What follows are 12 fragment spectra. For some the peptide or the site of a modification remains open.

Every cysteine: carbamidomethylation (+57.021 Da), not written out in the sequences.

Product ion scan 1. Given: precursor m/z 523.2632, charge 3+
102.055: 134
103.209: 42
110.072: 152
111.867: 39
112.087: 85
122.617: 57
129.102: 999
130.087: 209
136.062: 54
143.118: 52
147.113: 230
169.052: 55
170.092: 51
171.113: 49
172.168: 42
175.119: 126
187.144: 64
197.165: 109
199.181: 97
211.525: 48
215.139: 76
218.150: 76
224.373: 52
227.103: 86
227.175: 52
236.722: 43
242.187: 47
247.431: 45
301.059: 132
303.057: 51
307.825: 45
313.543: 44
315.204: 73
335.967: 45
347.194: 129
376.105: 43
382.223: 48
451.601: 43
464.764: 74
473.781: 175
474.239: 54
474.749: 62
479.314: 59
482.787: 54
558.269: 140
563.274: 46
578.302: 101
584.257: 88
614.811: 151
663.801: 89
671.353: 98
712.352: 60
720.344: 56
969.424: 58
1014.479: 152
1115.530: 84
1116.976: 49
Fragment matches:
y1	147.113
y2	218.150
y3	315.204
y11++	663.801
y12++	720.344
b2	242.187
y1-H2O	129.102
y1-NH3	130.087
y9-H3PO4	1014.479
y10-H3PO4	1115.530
y10-H3PO4++	558.269
y11-H3PO4++	614.811
y12-H3PO4++	671.353
b10-H3PO4++	578.302
E immonium	102.055
R-NH3 immonium	112.087
Peptide candidates:
1. KLITSEEERS[Phospho]PAK, 90%
2. KLITS[Phospho]EEERSPAK, 5%
Calculated monoisotopic mass: 1566.7655 Da
Precursor neutral mass: 1566.768 Da

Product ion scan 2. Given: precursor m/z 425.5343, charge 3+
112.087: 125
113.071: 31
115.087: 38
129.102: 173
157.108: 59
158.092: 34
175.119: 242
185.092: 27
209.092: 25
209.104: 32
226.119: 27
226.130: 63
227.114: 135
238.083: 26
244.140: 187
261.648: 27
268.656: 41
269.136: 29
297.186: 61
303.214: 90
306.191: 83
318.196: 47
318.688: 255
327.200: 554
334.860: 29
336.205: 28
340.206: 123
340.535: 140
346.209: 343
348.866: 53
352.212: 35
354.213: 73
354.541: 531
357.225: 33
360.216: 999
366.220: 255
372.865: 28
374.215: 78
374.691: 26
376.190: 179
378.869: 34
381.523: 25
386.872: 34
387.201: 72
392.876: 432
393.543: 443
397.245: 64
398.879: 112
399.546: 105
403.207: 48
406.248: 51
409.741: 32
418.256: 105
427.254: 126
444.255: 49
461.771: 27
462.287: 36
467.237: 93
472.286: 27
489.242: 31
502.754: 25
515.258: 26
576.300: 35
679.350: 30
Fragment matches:
y1	175.119
y5++	376.190
b2	244.140
b3	357.225
y1-H2O	157.108
y1-NH3	158.092
y5-H3PO4++	327.200
b2-H2O	226.130
b2-NH3	227.114
b7-H3PO4++	418.256
precursor-H3PO4+++	392.876
R-NH3 immonium	112.087
Peptide candidates:
1. SRLS[Phospho]PRRS[Phospho]R, 95%
Calculated monoisotopic mass: 1273.5806 Da
Precursor neutral mass: 1273.581 Da

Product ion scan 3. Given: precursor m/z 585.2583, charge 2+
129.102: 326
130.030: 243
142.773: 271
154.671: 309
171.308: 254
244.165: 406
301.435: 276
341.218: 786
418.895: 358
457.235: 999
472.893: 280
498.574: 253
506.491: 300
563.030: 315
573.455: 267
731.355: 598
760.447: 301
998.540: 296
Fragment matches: nothing assigned
Peptide candidates: unassigned
Precursor neutral mass: 1168.502 Da

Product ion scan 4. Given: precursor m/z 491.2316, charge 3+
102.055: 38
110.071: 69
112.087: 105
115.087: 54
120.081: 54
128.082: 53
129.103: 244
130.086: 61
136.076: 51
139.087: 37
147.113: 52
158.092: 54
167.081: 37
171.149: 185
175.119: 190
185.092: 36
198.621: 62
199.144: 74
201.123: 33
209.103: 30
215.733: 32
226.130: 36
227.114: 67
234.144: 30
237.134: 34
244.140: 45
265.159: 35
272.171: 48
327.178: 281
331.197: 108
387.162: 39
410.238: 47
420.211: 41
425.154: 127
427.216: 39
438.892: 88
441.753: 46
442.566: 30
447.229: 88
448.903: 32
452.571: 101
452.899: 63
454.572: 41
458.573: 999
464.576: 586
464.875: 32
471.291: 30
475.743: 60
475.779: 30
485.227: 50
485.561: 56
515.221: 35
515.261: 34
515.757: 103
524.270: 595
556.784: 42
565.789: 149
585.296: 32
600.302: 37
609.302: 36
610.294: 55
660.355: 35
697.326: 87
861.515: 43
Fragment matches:
y1	175.119
y4	447.229
y5	610.294
y6	697.326
y7++	427.216
y8++	475.743
y9++	524.270
b2	244.140
b3	425.154
y1-NH3	158.092
y9-H2O++	515.261
y9-NH3++	515.757
y10-H3PO4++	565.789
b2-H2O	226.130
b2-NH3	227.114
b3-H3PO4	327.178
b10-H3PO4++	556.784
b11-H3PO4++	600.302
precursor-H3PO4+++	458.573
precursor-H2O+++	485.227
precursor-NH3+++	485.561
R-NH3 immonium	112.087
Y immonium	136.076
Peptide candidates:
1. SRT[Phospho]PPRSYNASR, 99%
Calculated monoisotopic mass: 1470.6729 Da
Precursor neutral mass: 1470.673 Da

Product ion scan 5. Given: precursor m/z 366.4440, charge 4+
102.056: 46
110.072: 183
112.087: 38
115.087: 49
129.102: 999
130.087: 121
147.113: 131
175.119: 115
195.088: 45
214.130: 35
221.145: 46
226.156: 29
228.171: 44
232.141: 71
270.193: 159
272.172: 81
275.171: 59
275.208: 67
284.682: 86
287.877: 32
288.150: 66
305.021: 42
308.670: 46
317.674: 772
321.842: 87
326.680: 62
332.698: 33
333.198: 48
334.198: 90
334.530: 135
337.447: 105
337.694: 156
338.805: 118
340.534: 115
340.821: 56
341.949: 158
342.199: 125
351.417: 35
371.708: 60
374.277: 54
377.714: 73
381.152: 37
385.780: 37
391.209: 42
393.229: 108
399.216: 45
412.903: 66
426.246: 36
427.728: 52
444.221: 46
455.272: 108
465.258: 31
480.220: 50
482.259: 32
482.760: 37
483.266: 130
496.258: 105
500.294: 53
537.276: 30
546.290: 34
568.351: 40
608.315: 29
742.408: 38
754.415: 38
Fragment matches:
y1	147.113
y2	275.208
y3	374.277
y5++	284.682
y6++	342.199
y7	754.415
y7++	377.714
b2	270.193
y1-H2O	129.102
y1-NH3	130.087
b4-H3PO4	426.246
b5-H3PO4	483.266
b8-H3PO4++	399.216
b9-H3PO4++	427.728
b10-H3PO4++	496.258
precursor-H3PO4++++	341.949
internal ADGH	381.152
H immonium	110.072
R-NH3 immonium	112.087
Peptide candidates:
1. RLS[Phospho]SGKADGHVKK, 55%
2. RLSS[Phospho]GKADGHVKK, 40%
Precursor neutral mass: 1461.747 Da

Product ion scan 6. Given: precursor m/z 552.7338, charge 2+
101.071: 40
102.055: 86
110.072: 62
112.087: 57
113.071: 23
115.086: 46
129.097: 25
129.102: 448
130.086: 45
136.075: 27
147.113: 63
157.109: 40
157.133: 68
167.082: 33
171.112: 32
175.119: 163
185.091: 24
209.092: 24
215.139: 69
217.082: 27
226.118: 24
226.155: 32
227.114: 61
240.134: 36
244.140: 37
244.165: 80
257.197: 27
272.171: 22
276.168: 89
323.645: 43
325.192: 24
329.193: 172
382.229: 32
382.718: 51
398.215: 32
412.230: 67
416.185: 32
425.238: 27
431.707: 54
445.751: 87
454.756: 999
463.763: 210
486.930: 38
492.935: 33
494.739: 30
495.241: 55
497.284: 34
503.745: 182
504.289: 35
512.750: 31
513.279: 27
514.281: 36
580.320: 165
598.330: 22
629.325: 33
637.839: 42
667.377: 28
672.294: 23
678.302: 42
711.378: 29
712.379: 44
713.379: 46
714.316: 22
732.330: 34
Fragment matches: nothing assigned
Peptide candidates: unknown
Precursor neutral mass: 1103.453 Da

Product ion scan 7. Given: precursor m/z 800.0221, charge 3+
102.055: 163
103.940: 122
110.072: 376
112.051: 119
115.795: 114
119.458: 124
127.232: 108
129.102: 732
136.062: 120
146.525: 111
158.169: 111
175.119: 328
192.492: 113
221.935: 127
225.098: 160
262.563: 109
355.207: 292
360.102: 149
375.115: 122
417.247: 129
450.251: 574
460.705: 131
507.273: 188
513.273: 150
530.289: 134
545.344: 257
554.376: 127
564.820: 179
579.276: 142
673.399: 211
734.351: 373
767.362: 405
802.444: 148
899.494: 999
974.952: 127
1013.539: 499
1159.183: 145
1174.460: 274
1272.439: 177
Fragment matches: nothing assigned
Peptide candidates: no peptide assigned
Precursor neutral mass: 2397.044 Da

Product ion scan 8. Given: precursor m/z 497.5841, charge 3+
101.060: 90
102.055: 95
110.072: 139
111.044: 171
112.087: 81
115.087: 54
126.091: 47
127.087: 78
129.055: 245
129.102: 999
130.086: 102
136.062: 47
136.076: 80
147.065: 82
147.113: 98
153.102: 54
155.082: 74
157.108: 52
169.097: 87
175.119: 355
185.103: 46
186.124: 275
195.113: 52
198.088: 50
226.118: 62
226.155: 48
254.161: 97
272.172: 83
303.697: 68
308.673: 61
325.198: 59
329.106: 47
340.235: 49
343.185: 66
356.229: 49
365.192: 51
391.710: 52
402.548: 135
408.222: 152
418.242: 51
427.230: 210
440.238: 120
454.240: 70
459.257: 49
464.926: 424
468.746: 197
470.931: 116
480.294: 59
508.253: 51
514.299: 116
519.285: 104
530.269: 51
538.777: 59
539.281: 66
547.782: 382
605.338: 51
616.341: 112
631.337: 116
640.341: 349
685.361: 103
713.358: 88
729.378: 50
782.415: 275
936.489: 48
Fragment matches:
y1	175.119
y3	418.242
y4	519.285
y5	616.341
y5++	308.673
b4	356.229
b6	514.299
y1-H2O	157.108
y6-H3PO4	685.361
y6-H3PO4++	343.185
y7-H3PO4	782.415
y7-H3PO4++	391.710
y9-H3PO4	936.489
y9-H3PO4++	468.746
y11-H3PO4++	547.782
y13-H3PO4++	640.341
b2-H2O	153.102
precursor-H3PO4+++	464.926
R-NH3 immonium	112.087
Peptide candidates:
1. IGKGTGPPS[Phospho]PTKDR, 99%
Calculated monoisotopic mass: 1489.7290 Da
Precursor neutral mass: 1489.730 Da

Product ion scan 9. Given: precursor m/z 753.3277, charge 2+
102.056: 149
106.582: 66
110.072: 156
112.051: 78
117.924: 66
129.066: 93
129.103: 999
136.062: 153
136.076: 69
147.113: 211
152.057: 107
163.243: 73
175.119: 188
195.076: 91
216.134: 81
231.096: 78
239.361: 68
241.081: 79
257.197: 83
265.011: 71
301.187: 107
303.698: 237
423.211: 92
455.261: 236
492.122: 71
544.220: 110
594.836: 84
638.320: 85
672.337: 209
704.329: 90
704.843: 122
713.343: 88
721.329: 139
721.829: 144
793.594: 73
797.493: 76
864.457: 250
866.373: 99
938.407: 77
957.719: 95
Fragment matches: nothing assigned
Peptide candidates: unknown
Precursor neutral mass: 1504.641 Da

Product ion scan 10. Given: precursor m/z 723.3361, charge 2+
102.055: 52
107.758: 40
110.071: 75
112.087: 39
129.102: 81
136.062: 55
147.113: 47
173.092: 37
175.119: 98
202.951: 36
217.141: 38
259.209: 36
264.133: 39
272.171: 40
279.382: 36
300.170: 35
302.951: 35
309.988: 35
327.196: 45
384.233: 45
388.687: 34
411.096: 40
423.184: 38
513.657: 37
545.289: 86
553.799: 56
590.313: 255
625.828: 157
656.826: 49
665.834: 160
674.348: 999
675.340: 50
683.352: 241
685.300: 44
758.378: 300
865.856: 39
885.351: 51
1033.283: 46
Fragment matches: nothing assigned
Peptide candidates: unassigned
Precursor neutral mass: 1444.658 Da

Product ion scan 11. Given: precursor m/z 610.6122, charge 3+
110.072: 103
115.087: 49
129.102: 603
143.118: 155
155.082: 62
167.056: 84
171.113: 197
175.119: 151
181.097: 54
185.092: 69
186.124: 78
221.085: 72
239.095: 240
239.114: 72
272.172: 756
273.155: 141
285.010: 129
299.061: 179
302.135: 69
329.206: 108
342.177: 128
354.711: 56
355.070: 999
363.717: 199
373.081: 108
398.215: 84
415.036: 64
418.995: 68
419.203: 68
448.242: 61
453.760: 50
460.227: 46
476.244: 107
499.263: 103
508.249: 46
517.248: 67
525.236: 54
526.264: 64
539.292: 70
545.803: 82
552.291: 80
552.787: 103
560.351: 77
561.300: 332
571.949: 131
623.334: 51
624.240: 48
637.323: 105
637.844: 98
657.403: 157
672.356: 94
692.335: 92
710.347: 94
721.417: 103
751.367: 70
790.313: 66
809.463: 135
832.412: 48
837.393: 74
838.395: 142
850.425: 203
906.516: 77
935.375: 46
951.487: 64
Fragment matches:
y5	560.351
y6	657.403
y6++	329.206
b3	273.155
b6	624.240
y1-H2O	129.102
y7-H3PO4++	363.717
b4-H3PO4	342.177
b6-H3PO4	526.264
b8-H3PO4	710.347
b8-H2O	790.313
Peptide candidates:
1. SGKS[Phospho]PSPSPTS[Phospho]PGSLRK, 65%
2. SGKSPS[Phospho]PSPTS[Phospho]PGSLRK, 15%
3. SGKS[Phospho]PSPS[Phospho]PTSPGSLRK, 5%
Precursor neutral mass: 1828.815 Da

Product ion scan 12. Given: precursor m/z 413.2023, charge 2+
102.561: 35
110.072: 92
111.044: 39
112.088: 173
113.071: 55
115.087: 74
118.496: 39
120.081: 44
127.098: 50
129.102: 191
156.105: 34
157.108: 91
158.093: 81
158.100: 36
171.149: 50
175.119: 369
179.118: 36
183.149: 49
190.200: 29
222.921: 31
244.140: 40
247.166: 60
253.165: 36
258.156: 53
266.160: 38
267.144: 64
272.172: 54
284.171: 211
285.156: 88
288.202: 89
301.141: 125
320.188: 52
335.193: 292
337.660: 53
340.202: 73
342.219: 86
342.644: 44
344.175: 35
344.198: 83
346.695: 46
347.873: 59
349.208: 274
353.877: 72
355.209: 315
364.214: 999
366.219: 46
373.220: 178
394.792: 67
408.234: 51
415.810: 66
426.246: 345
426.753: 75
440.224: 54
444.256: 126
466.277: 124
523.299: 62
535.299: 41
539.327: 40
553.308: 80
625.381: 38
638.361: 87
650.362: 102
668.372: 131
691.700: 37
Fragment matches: nothing assigned
Peptide candidates: not identified
Precursor neutral mass: 824.390 Da

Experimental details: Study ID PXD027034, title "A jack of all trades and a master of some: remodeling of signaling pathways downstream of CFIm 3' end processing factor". The sample was taken from Homo sapiens. Source instrument: Q Exactive HF.